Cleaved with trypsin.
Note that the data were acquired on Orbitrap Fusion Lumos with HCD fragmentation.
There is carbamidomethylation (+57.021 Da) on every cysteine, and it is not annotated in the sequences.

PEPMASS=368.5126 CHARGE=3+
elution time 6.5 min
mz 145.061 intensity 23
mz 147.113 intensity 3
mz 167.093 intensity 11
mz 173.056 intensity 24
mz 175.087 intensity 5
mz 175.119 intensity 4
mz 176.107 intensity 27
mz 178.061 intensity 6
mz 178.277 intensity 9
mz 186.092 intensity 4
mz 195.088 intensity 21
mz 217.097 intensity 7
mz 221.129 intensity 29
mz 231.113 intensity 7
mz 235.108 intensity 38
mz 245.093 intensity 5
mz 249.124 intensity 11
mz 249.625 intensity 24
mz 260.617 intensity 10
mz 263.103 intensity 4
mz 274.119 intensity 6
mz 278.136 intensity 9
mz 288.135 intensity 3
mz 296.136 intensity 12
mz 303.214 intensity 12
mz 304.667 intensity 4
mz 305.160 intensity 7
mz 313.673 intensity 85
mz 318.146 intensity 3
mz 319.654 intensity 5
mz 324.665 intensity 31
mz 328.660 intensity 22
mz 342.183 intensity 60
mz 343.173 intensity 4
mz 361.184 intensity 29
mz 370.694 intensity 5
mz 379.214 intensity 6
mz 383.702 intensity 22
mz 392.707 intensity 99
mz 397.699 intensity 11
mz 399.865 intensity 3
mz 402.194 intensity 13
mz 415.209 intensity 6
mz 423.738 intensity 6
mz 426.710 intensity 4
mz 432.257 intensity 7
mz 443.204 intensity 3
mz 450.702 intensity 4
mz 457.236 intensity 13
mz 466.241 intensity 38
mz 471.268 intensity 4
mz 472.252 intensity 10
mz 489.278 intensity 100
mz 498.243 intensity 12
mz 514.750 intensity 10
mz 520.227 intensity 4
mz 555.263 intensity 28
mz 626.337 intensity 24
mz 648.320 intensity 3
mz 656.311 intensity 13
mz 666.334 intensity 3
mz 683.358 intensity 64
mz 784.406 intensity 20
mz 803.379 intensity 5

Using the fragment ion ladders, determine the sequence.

Since the precursor at m/z 368.5126 has charge 3+, its neutral mass is 1102.516 Da.

We read the y series from the C-terminus, starting from water plus a proton (19.018):
y1 147.113: +128.095 = K
y2 303.214: +156.101 = R
y3 432.257: +129.043 = E
y4 489.278: +57.021 = G
y5 626.337: +137.059 = H
y6 683.358: +57.021 = G
y7 784.406: +101.048 = T
Difference between MH+ and the last y ion: 319.12 = an unread stretch

These singly charged ions give only part of the sequence: <gap 319.12>TGHGERK.

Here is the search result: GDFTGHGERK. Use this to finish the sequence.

Gap 319.12 -> GDF (319.117)
The peptide's calculated mass is 1102.516 Da.

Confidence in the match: very strong, 99%
Labelled peaks: y4 (489.278) | y7^2 (392.707) | y5^2 (313.673) | y6 (683.358) | y6^2 (342.183) | y8^2 (466.241) | internal-DF-CO (235.108) | internal-FT-CO (221.129) | b2 (173.056) | y5 (626.337) | a2 (145.061) | y7-H2O^2 (383.702) | internal-GH (195.088) | y7 (784.406) | y8-H2O^2 (457.236) | y2 (303.214) | internal-TGH (296.136) | internal-GH-CO (167.093) | internal-FT (249.124) | y4-NH3 (472.252) | y9-H2O^2 (514.750) | internal-FT-H2O (231.113) | y3 (432.257) | y5-NH3^2 (305.160) | y5-H2O^2 (304.667) | internal-DF (263.103) | internal-GER (343.173) | y4-H2O (471.268) | y6-NH3 (666.334) | y1 (147.113) | internal-FTGH (443.204)